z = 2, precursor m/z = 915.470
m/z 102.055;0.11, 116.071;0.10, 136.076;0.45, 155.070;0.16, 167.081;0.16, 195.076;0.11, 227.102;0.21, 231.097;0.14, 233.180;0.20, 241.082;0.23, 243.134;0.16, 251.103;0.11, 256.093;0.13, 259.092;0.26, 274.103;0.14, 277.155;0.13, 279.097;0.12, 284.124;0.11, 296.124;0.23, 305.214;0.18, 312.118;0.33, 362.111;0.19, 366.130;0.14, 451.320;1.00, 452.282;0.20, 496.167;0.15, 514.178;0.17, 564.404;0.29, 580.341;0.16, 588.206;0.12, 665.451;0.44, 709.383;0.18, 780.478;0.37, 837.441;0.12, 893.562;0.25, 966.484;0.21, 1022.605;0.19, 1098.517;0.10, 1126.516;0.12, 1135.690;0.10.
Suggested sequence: EEASDYLELDTIK(+304.21) (prob. 99%)
PTMs: a TMTpro tag on K13 | Order not fixed by the main ion series: A3-Y6
Fragment annotation: 451.320 -> y1, 564.404 -> y2, 665.451 -> y3, 780.478 -> y4, 893.562 -> y5, 1022.605 -> y6, 1135.690 -> y7, 259.092 -> b2, 241.082 -> b2-18, 312.118 -> b3-18, 514.178 -> b5-18, 102.055 -> a1, 231.097 -> a2, 243.134 -> int LE, 251.103 -> int DY-28, 256.093 -> int ASD-18, 274.103 -> int ASD, 277.155 -> int YL, 279.097 -> int DY, 366.130 -> int SDY, 136.076 -> immonium Y, 305.214 -> cleaved tag

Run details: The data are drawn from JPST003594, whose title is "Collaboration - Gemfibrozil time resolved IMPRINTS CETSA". The specimen is from Homo sapiens. The sample: strain: PC3; fraction: 18. Digest: trypsin. Fragmentation was carried out by HCD, with Q Exactive as the instrument.